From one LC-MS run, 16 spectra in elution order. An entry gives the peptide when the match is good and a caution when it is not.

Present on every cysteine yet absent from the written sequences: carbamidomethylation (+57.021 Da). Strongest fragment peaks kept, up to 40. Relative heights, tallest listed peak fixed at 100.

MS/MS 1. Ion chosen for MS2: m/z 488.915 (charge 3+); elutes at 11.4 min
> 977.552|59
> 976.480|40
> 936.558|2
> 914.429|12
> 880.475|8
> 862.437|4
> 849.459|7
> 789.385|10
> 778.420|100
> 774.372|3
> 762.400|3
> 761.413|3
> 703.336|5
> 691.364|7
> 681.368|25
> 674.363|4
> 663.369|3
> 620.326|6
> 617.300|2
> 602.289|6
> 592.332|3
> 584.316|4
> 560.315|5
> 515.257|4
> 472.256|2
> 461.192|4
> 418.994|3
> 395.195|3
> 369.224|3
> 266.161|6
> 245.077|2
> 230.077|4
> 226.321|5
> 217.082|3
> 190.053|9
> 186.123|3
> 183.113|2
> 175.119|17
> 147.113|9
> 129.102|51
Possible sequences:
1) HRPTQAATSGGPER 90%
Peak annotations:
| m/z | ion |
|---|---|
| 175.119 | y1 |
| 691.364 | b6 |
| 602.289 | y6 |
| 620.326 | b5 |
| 703.336 | y7 |
| 515.257 | y5 |
| 774.372 | y8 |
| 592.332 | a5 |
| 663.369 | a6 |
| 762.400 | b7 |
Probably co-isolated: KAPPSQPPR, charge 2, m/z 489.28; its peaks: y3 369.224, y5 584.316, y6 681.368, y7 778.420, y8 849.459

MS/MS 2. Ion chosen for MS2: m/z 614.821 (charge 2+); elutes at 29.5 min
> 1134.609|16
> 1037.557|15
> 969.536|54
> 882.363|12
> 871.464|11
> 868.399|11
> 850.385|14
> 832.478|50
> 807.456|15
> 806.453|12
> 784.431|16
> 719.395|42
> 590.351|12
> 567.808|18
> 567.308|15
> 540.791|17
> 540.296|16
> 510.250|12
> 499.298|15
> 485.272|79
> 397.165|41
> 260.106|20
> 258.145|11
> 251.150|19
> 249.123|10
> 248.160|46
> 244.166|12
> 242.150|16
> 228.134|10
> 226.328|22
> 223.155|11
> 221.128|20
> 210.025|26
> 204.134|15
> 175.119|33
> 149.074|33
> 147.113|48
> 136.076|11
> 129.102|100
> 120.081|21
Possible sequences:
1) MQHLEQTLTK 99%
Peak annotations:
| m/z | ion |
|---|---|
| 129.102 | y1-18 |
| 485.272 | y8^2 |
| 969.536 | y8 |
| 832.478 | y7 |
| 147.113 | y1 |
| 248.160 | y2 |
| 719.395 | y6 |
| 397.165 | b3 |
| 260.106 | b2 |
| 251.150 | int(HL) |
| 540.791 | y9-17^2 |
| 540.296 | y9-18^2 |
| 850.385 | b7-18 |
| 510.250 | b4 |
| 590.351 | y5 |
| 868.399 | b7 |
| 223.155 | int(HL-28) |

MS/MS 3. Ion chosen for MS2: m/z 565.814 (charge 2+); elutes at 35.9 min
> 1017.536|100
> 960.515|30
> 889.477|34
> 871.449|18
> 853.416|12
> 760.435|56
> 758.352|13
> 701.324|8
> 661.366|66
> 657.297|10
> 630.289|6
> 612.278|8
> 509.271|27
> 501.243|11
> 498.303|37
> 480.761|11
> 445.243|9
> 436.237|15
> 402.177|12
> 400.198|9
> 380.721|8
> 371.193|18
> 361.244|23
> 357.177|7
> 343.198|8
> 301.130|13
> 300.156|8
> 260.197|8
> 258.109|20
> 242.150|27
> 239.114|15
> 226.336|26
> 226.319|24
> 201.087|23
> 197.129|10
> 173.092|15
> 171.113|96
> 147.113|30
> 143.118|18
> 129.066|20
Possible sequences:
1) LGAEVYHTLK 99%
Peak annotations:
| m/z | ion |
|---|---|
| 1017.536 | y9 |
| 171.113 | b2 |
| 661.366 | y5 |
| 760.435 | y6 |
| 498.303 | y4 |
| 889.477 | y7 |
| 147.113 | y1 |
| 960.515 | y8 |
| 242.150 | b3 |
| 509.271 | y9^2 |
| 361.244 | y3 |
| 201.087 | int(AE) |
| 258.109 | int(GAE) |
| 129.066 | int(GA) |
| 143.118 | a2 |
| 371.193 | b4 |
| 239.114 | int(HT) |
| 173.092 | int(AE-28) |
| 436.237 | y7-18^2 |
| 301.130 | int(YH) |
| 853.416 | b8-18 |
| 402.177 | int(YHT) |
| 501.243 | int(VYHT) |
| 480.761 | y8^2 |
| 400.198 | int(VYH) |
| 445.243 | y7^2 |
| 300.156 | int(AEV) |
| 343.198 | a4 |
| 380.721 | y6^2 |
| 260.197 | y2 |
| 357.177 | int(GAEV) |

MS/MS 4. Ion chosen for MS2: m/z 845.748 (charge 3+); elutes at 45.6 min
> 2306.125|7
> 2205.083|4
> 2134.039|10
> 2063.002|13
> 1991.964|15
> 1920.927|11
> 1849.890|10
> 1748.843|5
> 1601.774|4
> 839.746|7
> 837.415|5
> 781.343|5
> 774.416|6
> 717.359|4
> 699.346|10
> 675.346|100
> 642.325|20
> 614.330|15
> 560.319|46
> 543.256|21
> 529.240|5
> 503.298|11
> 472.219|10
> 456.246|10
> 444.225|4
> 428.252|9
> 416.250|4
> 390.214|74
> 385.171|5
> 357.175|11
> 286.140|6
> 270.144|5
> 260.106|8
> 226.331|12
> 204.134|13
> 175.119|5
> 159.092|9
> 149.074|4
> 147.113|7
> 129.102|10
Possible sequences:
1) QTTAAAAATFSEQVGGGSGGAGRGGAAAR 90%
Peak annotations:
| m/z | ion |
|---|---|
| 1991.964 | y23 |
| 2063.002 | y24 |
| 1920.927 | y22 |
| 2134.039 | y25 |
| 1849.890 | y21 |
| 839.746 | prec-18^3 |
| 2306.125 | y27 |
| 175.119 | y1 |
| 385.171 | b4-17 |
| 1748.843 | y20 |
| 2205.083 | y26 |
| 1601.774 | y19 |

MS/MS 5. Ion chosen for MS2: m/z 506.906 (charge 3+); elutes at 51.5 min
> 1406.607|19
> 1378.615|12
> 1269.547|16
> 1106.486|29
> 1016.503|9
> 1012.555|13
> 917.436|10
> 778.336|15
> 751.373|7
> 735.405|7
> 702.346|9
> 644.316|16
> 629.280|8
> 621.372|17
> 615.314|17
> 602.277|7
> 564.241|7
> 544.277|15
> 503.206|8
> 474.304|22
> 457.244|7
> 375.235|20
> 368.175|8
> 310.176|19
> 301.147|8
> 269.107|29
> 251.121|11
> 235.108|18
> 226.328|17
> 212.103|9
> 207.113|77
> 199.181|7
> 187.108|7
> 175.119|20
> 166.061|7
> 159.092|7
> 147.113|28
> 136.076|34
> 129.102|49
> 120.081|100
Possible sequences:
1) SFMHVNTSASFYK 99%
Peak annotations:
| m/z | ion |
|---|---|
| 120.081 | imm. F |
| 207.113 | a2 |
| 129.102 | y1-18 |
| 136.076 | imm. Y |
| 269.107 | int(MH) |
| 147.113 | y1 |
| 310.176 | y2 |
| 235.108 | b2 |
| 615.314 | y5 |
| 544.277 | y4 |
| 917.436 | y8 |
| 702.346 | y6 |
| 1016.503 | y9 |
| 368.175 | int(MHV) |
| 503.206 | b4 |
| 602.277 | b5 |
| 457.244 | y3 |
Probably co-isolated: RDYEVDGRDYHFVISR, charge 4, m/z 507.50; its peaks: y1 175.119, y3 375.235, y4 474.304, b4 564.241, y5 621.372, b6 778.336, b9 1106.486, b10 1269.547, b11 1406.607

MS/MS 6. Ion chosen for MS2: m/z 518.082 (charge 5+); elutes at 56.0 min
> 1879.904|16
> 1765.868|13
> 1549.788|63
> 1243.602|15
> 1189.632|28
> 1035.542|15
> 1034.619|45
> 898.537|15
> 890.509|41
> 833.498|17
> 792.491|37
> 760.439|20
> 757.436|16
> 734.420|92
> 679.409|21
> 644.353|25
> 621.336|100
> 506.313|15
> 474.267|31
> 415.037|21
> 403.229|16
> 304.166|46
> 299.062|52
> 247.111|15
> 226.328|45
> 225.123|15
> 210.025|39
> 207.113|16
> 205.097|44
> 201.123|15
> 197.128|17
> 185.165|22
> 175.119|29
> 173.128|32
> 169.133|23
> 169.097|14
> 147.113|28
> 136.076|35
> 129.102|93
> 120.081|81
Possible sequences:
1) LKPVIGVNTDPERSEGHLCLPVR 90%
Peak annotations:
| m/z | ion |
|---|---|
| 1549.788 | y13 |
| 175.119 | y1 |
| 644.353 | y5 |
| 1879.904 | y16 |
| 757.436 | y6 |
| 1765.868 | y15 |

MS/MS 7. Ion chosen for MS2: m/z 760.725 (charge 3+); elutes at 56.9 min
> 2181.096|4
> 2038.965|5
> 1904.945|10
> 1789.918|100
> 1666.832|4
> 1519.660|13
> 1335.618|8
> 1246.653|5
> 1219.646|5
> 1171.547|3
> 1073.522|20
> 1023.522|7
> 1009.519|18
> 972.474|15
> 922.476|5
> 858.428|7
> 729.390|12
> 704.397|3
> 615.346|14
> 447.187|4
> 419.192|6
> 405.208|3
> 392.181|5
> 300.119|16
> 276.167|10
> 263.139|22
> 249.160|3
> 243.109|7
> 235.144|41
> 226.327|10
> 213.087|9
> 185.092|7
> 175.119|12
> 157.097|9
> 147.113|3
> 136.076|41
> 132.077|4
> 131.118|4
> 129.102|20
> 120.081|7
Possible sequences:
1) VYLDPSTREPVTYSQLQQR 90%
Peak annotations:
| m/z | ion |
|---|---|
| 1789.918 | y15 |
| 136.076 | imm. Y |
| 235.144 | a2 |
| 263.139 | b2 |
| 1009.519 | y17^2 |
| 175.119 | y1 |
| 1904.945 | y16 |
| 213.087 | int(DP) |
| 1023.522 | y8 |
| 922.476 | y7 |
| 1219.646 | y10 |
| 392.181 | int(YLD) |
| 2181.096 | y18 |
Probably co-isolated: SPDFTNENPLETR, charge 2, m/z 760.35; its peaks: b2 185.092, y2 276.167, b3 300.119, y3 405.208, b4 447.187, y5 615.346, y6 729.390, y7 858.428, y8 972.474, y9 1073.522, y11 1335.618

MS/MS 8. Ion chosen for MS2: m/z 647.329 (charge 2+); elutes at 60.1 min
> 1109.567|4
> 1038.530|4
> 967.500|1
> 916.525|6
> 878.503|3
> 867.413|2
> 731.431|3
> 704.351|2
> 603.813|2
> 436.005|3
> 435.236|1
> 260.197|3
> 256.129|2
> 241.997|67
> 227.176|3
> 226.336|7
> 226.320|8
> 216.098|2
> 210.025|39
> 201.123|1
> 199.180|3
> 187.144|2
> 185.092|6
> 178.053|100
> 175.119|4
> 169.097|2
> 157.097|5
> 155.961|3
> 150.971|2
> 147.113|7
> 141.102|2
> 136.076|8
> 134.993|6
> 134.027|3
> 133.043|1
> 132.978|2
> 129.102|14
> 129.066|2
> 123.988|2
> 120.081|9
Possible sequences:
1) SPACFTLQELK 90%
Peak annotations:
| m/z | ion |
|---|---|
| 129.102 | y1-18 |
| 120.081 | imm. F |
| 147.113 | y1 |
| 185.092 | b2 |
| 157.097 | a2 |
| 1109.567 | y9 |
| 1038.530 | y8 |
| 878.503 | y7 |
| 731.431 | y6 |
| 260.197 | y2 |
| 256.129 | b3 |
| 603.813 | y10^2 |
| 133.043 | imm. C(cam) |

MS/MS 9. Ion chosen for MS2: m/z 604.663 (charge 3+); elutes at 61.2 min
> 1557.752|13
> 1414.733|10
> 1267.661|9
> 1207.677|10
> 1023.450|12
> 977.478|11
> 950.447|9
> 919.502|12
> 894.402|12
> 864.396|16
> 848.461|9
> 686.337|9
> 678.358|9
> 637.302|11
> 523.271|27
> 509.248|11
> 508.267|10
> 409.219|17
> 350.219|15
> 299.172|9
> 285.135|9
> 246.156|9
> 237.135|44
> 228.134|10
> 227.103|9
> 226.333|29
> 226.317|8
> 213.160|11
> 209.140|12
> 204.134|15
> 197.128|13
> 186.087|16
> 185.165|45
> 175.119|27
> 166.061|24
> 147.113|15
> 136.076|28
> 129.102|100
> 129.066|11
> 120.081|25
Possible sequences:
1) VINAFDDGLKHLDNLK 90%
Peak annotations:
| m/z | ion |
|---|---|
| 129.102 | y1-18 |
| 185.165 | a2 |
| 120.081 | imm. F |
| 147.113 | y1 |
| 213.160 | b2 |
| 1414.733 | y12 |
| 1267.661 | y11 |

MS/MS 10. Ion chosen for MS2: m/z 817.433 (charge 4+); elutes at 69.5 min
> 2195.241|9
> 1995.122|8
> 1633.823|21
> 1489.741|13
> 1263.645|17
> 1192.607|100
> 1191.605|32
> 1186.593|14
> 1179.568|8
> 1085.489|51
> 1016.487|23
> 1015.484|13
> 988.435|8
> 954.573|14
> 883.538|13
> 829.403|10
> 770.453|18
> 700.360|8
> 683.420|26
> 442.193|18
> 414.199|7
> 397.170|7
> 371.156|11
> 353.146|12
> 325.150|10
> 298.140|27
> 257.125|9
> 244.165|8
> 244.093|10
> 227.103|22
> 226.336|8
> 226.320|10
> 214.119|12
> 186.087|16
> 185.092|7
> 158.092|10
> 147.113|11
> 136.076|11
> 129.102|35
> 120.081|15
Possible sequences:
1) LKETAESVLKKPVVDCVVSVPSFYTDAER 60%
Peak annotations:
| m/z | ion |
|---|---|
| 1085.489 | y9 |
| 442.193 | y7-18^2 |
| 120.081 | imm. F |
| 136.076 | imm. Y |
| 158.092 | y1-17 |
| 988.435 | y8 |
Probably co-isolated: NAATVDELKASIGNIALSPSPVRK, charge 3, m/z 817.79; its peaks: y1 147.113, b2 186.087, b3 257.125, y6 683.420, y7 770.453, y8 883.538, y9 954.573, y19 1995.122, y21 2195.241

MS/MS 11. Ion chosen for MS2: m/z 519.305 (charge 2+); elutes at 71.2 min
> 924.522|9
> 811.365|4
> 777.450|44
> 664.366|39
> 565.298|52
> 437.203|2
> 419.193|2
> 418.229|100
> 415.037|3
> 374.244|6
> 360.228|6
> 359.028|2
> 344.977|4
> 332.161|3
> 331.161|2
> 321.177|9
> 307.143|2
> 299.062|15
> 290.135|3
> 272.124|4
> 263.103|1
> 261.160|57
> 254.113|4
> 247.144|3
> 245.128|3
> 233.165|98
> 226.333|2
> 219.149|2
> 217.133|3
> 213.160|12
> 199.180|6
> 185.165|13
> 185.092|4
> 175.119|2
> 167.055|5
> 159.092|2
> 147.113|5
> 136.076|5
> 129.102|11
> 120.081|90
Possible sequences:
1) LFIVFPSSK 99%
Peak annotations:
| m/z | ion |
|---|---|
| 418.229 | y4 |
| 233.165 | a2 |
| 120.081 | imm. F |
| 261.160 | b2 |
| 565.298 | y5 |
| 777.450 | y7 |
| 664.366 | y6 |
| 185.165 | int(IV-28) |
| 213.160 | int(IV) |
| 129.102 | y1-18 |
| 924.522 | y8 |
| 321.177 | y3 |
| 360.228 | int(FIV) |
| 374.244 | b3 |
| 147.113 | y1 |
| 254.113 | int(PSS-18) |
| 272.124 | int(PSS) |
| 185.092 | int(PS) |
| 245.128 | int(FP) |
| 332.161 | int(FPS) |
| 247.144 | int(VF) |
| 217.133 | int(FP-28) |
| 219.149 | int(VF-28) |
| 419.193 | int(FPSS) |

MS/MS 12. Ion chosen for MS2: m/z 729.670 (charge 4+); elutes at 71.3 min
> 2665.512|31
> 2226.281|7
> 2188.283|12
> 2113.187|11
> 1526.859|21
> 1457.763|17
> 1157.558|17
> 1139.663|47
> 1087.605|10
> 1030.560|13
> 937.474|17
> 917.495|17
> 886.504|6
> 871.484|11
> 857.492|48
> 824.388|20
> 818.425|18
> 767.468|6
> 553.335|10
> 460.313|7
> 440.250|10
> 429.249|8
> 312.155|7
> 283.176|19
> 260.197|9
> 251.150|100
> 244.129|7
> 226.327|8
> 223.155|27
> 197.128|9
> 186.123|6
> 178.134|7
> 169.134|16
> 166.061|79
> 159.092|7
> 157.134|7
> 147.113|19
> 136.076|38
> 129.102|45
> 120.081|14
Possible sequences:
1) IHPVDKLTIQGLKDFAPGKPLNCIIK 90%
Peak annotations:
| m/z | ion |
|---|---|
| 251.150 | b2 |
| 857.492 | y7 |
| 1139.663 | y10 |
| 129.102 | y1-18 |
| 2665.512 | y24 |
| 223.155 | a2 |
| 147.113 | y1 |
| 283.176 | int(PGK) |
| 169.134 | int(PV-28) |
| 120.081 | imm. F |
| 2113.187 | y19 |
| 440.250 | int(PVDK) |
| 553.335 | int(PVDKL) |
| 260.197 | y2 |
| 197.128 | int(PV) |
| 429.249 | y7^2 |
| 312.155 | int(PVD) |
| 2226.281 | y20 |
| 186.123 | int(GK) |
Probably co-isolated: VGSHITGGDIYGIVNENSLIK, charge 3, m/z 729.39; its peaks: b3 244.129, y4 460.313, b9 824.388, b10 937.474, b12 1157.558

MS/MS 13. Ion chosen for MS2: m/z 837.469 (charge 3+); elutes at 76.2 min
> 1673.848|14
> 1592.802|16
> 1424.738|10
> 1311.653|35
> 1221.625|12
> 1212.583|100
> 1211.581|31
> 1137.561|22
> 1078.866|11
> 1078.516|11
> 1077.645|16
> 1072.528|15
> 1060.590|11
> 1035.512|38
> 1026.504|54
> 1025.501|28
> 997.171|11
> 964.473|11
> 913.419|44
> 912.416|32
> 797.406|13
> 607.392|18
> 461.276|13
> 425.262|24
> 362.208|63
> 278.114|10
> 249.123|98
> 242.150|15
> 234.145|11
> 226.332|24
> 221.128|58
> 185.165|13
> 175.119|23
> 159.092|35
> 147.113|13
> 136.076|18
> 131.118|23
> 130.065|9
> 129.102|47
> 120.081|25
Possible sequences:
1) KGSLSTNEFKELVTQQLPHLLK 60%
Peak annotations:
| m/z | ion |
|---|---|
| 129.102 | y1-18 |
| 120.081 | imm. F |
| 607.392 | y5 |
| 1077.645 | y9 |
| 147.113 | y1 |
| 964.473 | b9 |
Probably co-isolated: TFLVWINEEDHLR, charge 2, m/z 836.43; its peaks: y1 175.119, b2 249.123, b3 362.208, y3 425.262, b4 461.276, y7 912.416, y8 1025.501, y9 1211.581

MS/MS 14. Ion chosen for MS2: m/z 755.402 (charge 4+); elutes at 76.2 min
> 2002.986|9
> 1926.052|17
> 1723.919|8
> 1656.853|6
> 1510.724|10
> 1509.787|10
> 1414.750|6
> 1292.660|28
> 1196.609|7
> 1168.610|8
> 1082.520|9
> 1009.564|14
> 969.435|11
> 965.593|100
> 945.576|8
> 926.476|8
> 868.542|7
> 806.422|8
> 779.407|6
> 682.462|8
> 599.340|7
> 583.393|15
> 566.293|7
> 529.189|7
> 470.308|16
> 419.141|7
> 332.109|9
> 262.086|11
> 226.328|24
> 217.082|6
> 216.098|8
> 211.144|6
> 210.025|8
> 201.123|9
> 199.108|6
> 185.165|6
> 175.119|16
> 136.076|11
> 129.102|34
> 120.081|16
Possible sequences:
1) DLKLEPLEEEVIEENTKPHIM[Oxidation]LVQR 60%
Peak annotations:
| m/z | ion |
|---|---|
| 175.119 | y1 |
| 1009.564 | y8 |
| 1509.787 | prec^2 |
| 201.123 | a2 |
| 1723.919 | y14 |
| 599.340 | b5 |
| 1196.609 | b10 |
Probably co-isolated: TCNTMNQFVNKFNVLYDR, charge 3, m/z 755.36; its peaks: b2 262.086, y4 566.293, y6 779.407, y7 926.476, y9 1168.610, y11 1414.750, y13 1656.853, y16 2002.986

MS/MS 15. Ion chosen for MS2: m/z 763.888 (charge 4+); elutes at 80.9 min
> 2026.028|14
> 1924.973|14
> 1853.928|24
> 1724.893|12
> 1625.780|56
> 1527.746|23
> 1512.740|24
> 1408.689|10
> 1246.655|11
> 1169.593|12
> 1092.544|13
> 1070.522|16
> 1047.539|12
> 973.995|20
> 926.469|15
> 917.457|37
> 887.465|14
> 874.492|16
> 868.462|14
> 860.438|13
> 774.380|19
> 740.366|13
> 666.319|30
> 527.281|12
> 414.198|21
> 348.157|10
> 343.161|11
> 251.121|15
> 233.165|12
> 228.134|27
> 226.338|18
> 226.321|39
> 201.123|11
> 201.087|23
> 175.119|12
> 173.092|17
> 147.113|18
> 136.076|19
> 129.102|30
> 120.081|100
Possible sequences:
1) HINDSVFLTTAEVISQQVSDKHLEEGR 90%
Peak annotations:
| m/z | ion |
|---|---|
| 120.081 | imm. F |
| 666.319 | b6 |
| 1853.928 | y16 |
| 1512.740 | y13 |
| 1070.522 | y9 |
| 926.469 | b8 |
| 868.462 | y7 |
| 1924.973 | y17 |
| 2026.028 | y18 |
| 740.366 | y6 |
| 175.119 | y1 |
| 1169.593 | y10 |
| 1724.893 | y15 |
| 343.161 | int(IND) |
| 1408.689 | y12-17 |

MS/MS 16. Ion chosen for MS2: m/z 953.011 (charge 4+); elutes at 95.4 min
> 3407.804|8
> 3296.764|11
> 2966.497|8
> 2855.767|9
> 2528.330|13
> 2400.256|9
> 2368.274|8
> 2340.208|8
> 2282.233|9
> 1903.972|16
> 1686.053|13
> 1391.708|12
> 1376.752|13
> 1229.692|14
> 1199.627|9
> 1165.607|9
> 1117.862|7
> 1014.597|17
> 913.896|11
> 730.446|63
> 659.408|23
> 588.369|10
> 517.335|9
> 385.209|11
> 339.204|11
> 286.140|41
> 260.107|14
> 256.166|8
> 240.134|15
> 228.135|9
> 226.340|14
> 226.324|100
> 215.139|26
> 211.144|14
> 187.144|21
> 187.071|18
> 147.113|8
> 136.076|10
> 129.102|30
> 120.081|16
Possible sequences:
1) EGVVQGVASVAEKTKEQASHLGGAVFSGAGNIAAATGLVK 90%
Peak annotations:
| m/z | ion |
|---|---|
| 730.446 | y8 |
| 286.140 | b3 |
| 129.102 | y1-18 |
| 659.408 | y7 |
| 187.071 | b2 |
| 1014.597 | y11 |
| 120.081 | imm. F |
| 1229.692 | y14 |
| 1376.752 | y15 |
| 385.209 | b4 |
| 3296.764 | y35 |
| 588.369 | y6 |
| 228.135 | int(VQ) |
| 517.335 | y5 |
| 3407.804 | y36-17 |
| 147.113 | y1 |
| 2966.497 | b31 |
| 256.166 | int(GVV) |

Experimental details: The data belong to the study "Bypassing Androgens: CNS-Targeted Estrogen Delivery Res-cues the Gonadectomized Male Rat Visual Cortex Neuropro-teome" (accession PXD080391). Sample origin: Rattus norvegicus. Sample details: strain: Brown Norway; material: visual cortex; treatment: orchiectomy. Protease for the digest: trypsin. Data were collected on Orbitrap Exploris 480.